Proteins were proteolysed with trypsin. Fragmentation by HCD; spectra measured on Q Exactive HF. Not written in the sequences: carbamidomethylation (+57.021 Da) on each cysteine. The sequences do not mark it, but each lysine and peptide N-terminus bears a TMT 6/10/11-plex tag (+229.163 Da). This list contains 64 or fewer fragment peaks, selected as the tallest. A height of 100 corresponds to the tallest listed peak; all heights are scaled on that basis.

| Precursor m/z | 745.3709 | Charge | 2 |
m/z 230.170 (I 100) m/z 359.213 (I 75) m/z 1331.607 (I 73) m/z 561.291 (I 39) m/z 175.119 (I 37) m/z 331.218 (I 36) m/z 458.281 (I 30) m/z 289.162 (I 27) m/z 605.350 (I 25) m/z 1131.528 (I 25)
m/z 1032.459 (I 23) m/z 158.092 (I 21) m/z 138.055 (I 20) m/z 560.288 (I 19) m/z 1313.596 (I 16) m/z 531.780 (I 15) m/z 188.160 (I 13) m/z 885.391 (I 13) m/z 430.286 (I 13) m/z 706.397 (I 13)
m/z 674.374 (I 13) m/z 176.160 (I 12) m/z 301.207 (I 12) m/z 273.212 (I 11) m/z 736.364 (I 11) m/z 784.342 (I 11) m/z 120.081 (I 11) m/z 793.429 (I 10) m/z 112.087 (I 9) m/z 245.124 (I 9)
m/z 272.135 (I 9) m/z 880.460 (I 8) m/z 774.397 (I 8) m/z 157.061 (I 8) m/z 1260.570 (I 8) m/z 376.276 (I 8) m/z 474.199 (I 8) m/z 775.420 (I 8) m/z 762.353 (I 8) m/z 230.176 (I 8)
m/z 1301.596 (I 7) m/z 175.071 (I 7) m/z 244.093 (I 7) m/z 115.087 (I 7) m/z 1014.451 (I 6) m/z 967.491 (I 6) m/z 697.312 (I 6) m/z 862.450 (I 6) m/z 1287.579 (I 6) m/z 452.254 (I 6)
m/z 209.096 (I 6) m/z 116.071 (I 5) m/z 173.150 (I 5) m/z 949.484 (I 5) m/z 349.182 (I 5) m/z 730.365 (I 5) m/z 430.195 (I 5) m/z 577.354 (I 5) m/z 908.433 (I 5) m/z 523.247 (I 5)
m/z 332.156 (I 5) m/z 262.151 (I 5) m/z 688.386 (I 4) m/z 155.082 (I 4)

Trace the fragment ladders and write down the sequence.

The uncharged mass of the precursor at m/z 745.3709 (2+) is 1488.727 Da.

Start at 19.018 (water plus a proton) and follow the y series from the C-terminus:
y1 175.119: +156.101 = R
y2 262.151: +87.032 = S
y3 349.182: +87.031 = S
y5 523.247: +174.065 = tentatively S + S
y7 697.312: +174.065 = tentatively S + S
y8 784.342: +87.030 = S
y9 885.391: +101.049 = T
y10 1032.459: +147.068 = F
y11 1131.528: +99.069 = V
Between the last y ion and the whole peptide (MH+): 358.21 = E with the terminal +229.16

b-ion ladder, read starting at the N-terminus, from a single proton (1.007):
b1 359.213: +358.206 = E with the terminal +229.16
b2 458.281: +99.068 = V
b3 605.350: +147.069 = F
b4 706.397: +101.047 = T
b5 793.429: +87.032 = S
b6 880.460: +87.031 = S
b7 967.491: +87.031 = S

Partial sequence: EVFTSSS[174.065]SSR.

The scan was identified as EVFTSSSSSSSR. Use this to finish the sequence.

174.065 = SS (calculated 174.064)
Peptide mass: 1488.726 Da (calculated).

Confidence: secure
Labelled peaks: 112.087 is imm. R-NH3, 120.081 is imm. F, 157.061 is int(SS-H2O), 158.092 is y1-NH3, 175.071 is int(SS), 175.119 is y1, 230.170 is tag ion, 245.124 is y2-NH3, 262.151 is y2, 331.218 is a1, 332.156 is y3-NH3, 349.182 is y3, 359.213 is b1, 430.286 is a2, 458.281 is b2, 523.247 is y5, 577.354 is a3, 605.350 is b3, 688.386 is b4-H2O, 697.312 is y7, 706.397 is b4, 736.364 is parent-H2O 2+, 775.420 is b5-H2O, 784.342 is y8, 793.429 is b5, 862.450 is b6-H2O, 880.460 is b6, 885.391 is y9, 949.484 is b7-H2O, 967.491 is b7, 1014.451 is y10-H2O, 1032.459 is y10, 1131.528 is y11